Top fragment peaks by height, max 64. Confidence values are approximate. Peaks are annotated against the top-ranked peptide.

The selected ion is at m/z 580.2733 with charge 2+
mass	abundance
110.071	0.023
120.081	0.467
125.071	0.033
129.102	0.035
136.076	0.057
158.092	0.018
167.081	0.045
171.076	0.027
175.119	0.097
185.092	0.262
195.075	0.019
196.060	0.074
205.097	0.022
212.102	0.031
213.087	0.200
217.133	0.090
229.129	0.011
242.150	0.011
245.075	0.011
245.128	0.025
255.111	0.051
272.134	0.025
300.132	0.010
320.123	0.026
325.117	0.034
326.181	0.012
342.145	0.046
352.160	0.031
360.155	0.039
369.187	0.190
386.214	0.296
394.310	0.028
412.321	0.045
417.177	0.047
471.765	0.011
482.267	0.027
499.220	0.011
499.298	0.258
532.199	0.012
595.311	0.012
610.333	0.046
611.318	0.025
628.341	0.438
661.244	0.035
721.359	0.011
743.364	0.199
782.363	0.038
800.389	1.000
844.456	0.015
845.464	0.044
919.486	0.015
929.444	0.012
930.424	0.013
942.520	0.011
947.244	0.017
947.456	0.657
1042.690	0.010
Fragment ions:
imm F	120.081
y1-NH3	158.092
y1	175.119
a2	185.092
b2-H2O	195.075
internal FG	205.097
internal PN	212.102
b2	213.087
internal PF-CO	217.133
internal DE	245.075
internal PF	245.128
y2-NH3	272.134
internal FGD	320.123
b3-H2O	342.145
b3	360.155
y3-NH3	369.187
y3	386.214
b4	417.177
y4-NH3	482.267
y4	499.298
b5	532.199
y5-H2O	610.333
y5-NH3	611.318
y5	628.341
b6	661.244
y6	743.364
y7	800.389
y8-H2O	929.444
y8-NH3	930.424
y8	947.456
Best hit: DPFGDELPNR - 0.99
Mods: none
Elemental formula: C50H74N14O18
Theoretical neutral mass: 1158.5306 Da
Mass error: +1.3 ppm
Explained intensity: 87%
Backbone bonds with an ion: 7 of 9
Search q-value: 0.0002
Protein: Aconitate hydratase, mitochondrial (408446, A0A7M7R2P2)
Location: 532-541
Neutral mass: 1158.532 Da
Order not shown by the fragments: D1-P2, P8-N9

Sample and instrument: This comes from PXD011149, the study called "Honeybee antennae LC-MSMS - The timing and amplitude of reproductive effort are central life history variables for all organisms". In terms of species, the sample is from Apis mellifera. The protease here was trypsin. Recorded on Q Exactive.